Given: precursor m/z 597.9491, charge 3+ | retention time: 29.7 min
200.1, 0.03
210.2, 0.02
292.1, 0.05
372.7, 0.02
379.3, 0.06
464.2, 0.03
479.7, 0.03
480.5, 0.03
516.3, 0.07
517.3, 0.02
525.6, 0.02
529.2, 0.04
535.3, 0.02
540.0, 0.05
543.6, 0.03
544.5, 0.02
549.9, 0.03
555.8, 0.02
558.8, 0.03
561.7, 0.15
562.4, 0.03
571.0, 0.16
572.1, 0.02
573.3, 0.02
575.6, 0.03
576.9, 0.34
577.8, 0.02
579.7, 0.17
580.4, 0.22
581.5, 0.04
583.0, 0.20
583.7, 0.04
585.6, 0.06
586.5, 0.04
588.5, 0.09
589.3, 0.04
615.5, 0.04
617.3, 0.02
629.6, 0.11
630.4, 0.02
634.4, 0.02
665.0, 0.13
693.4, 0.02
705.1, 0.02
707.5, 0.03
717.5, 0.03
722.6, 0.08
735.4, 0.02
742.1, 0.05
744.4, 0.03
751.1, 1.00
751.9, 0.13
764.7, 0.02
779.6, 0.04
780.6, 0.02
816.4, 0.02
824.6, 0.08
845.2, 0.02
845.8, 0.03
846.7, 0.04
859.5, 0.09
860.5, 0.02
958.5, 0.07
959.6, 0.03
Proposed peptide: [+57.0215]-SM[+15.9949]GDAVTVVDEVHGFR (likely)
Measured neutral mass: 1790.825 Da
Explained peaks: 292.1 b2 | 379.3 y3 | 464.2 b4 | 516.3 y4 | 517.3 y4 13C | 571.0 y10-18^2 | 579.7 y10^2 | 629.6 y11^2 | 634.4 b6 | 665.0 y12^2 | 707.5 b13^2 | 722.6 y13^2 | 744.4 y6 | 751.1 y14^2 | 824.6 y15^2 | 859.5 y7 | 860.5 y7 13C | 958.5 y8 | 959.6 y8 13C

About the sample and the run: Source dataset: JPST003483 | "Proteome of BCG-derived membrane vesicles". The sample was taken from Mycobacterium tuberculosis variant bovis BCG. Proteolytic enzyme: trypsin. Instrument for these spectra: LTQ Orbitrap Velos Pro. The fragment scans are low resolution (about ±0.5 m/z).